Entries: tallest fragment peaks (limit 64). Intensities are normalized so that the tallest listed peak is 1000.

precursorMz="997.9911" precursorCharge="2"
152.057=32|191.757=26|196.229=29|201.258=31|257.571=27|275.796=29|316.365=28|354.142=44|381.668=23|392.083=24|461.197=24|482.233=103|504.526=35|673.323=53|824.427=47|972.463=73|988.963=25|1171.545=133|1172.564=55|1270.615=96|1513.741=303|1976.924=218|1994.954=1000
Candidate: (+42.01)-SSHKGSVVAQGNGAPASNRE (highly likely, 90%)
Precursor error: +5.5 ppm; Explained intensity: 75%; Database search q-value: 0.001; Protein match: Adiponectin receptor protein 1 (ADIPOR1, Q96A54); Location: 2-21; Species: Homo sapiens; Stretches of unproven order: S1-H3, G5-V7, A9-Q10, G11-A14, P15-E20
Fragment annotation:
152.057=32 "?"|191.757=26 "?"|196.229=29 "?"|201.258=31 "?"|257.571=27 "?"|275.796=29 "?"|316.365=28 "?"|354.142=44 "b(3)"|381.668=23 "?"|392.083=24 "?"|461.197=24 "?"|482.233=103 "b(4)"|504.526=35 "?"|673.323=53 "y(6)"|824.427=47 "b(8)"|972.463=73 "y(10)"|988.963=25 "?"|1171.545=133 "y(12)"|1172.564=55 "?"|1270.615=96 "y(13)"|1513.741=303 "y(16)"|1976.924=218 "?"|1994.954=1000 "prec"

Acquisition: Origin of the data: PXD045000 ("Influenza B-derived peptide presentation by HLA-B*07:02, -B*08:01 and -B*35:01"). Biological source: Homo sapiens. Experimental condition: strain: C1R.B*35:01; material: B-lymphoblastoid cells; genotype: transfected with HLA-B*35:01; treatment: uninfected; extract: HLA class I peptides immunopurified with W6/32 antibody; fraction: pool 5. No protease was added before measurement. Run on Q Exactive.